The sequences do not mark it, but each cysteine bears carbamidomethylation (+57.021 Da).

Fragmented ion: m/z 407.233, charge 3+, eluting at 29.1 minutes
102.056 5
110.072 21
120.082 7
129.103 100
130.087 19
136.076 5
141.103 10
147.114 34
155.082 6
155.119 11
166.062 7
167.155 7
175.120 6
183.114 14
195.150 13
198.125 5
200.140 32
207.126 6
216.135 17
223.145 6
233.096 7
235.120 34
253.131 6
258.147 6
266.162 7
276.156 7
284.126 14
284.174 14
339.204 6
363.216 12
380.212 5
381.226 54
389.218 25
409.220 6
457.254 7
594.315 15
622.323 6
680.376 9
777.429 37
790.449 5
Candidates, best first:
1. NLSKPGEIPHK (prob. 0.99)
Modifications: none
Theoretical neutral mass: 1218.6721 Da
Backbone bonds with an ion: 5 of 10
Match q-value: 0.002
Protein: Mitochondrial aspartate-glutamate transporter AGC1 (AGC1, Q5AL11)
Protein's organism: Candida albicans
Precursor neutral mass: 1218.677 Da
Matched peaks:
129.103	y1-H2O
381.226	y3
777.429	y7
147.114	y1
235.120	int PH
200.140	a2
389.218	y7++
110.072	imm H
130.087	y1-NH3
216.135	int SK
284.126	int PGE
284.174	y2
363.216	y3-H2O
680.376	y6
266.162	y2-H2O
155.082	int PG
207.126	int PH-CO
198.125	int SK-H2O
102.056	imm E
380.212	y7-H2O++

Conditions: The biological material was derived from Candida albicans. Experimental condition: material: isolated mitochondria; extract: FASP trypsin digest. Digest: trypsin. These are HCD spectra acquired on LTQ Orbitrap Elite.